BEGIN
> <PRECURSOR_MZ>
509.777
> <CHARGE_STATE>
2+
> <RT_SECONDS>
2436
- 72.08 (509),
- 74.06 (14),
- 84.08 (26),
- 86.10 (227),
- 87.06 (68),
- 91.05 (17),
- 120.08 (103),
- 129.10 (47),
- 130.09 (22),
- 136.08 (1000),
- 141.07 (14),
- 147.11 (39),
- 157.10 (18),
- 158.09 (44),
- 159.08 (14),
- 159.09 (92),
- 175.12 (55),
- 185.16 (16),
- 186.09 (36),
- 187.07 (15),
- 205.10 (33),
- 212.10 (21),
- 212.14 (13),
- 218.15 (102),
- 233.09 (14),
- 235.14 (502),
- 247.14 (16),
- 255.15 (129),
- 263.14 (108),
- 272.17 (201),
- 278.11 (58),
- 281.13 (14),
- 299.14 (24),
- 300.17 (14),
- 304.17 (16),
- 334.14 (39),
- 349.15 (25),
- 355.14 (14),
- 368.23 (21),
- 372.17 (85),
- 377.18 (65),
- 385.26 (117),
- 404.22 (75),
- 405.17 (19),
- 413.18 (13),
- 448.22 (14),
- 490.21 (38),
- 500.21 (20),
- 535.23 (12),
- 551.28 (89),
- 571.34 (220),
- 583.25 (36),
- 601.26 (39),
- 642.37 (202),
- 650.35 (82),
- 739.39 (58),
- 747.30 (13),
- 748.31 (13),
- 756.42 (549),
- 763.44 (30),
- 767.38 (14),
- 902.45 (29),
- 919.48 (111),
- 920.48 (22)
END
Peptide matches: {"VYNAWIPR": "99%"}
Mods: none
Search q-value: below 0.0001
Precursor neutral mass: 1017.539 Da
Identified fragments:
  72.08 imm V
  86.10 imm L/I
  87.06 imm N
  136.08 imm Y
  158.09 y1-NH3
  159.09 imm W
  175.12 y1
  186.09 internal-NA
  235.14 a2
  255.15 y2-NH3
  263.14 b2
  272.17 y2
  278.11 internal-YN
  300.17 internal-WI
  349.15 internal-YNA
  368.23 y3-NH3
  372.17 internal-NAW
  377.18 b3
  385.26 y3
  448.22 b4
  535.23 internal-YNAW
  571.34 y4
  642.37 y5
  739.39 y6-NH3
  756.42 y6
  902.45 y7-NH3
  919.48 y7

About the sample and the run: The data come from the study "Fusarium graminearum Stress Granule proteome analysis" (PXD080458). The sample was taken from Fusarium graminearum. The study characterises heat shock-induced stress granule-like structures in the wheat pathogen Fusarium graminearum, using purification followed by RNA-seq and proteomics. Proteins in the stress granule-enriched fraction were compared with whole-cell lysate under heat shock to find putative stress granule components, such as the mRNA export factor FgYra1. Sample conditions: extract: stress granule-enriched fraction. Proteolytic enzyme: trypsin. MS used: Q Exactive.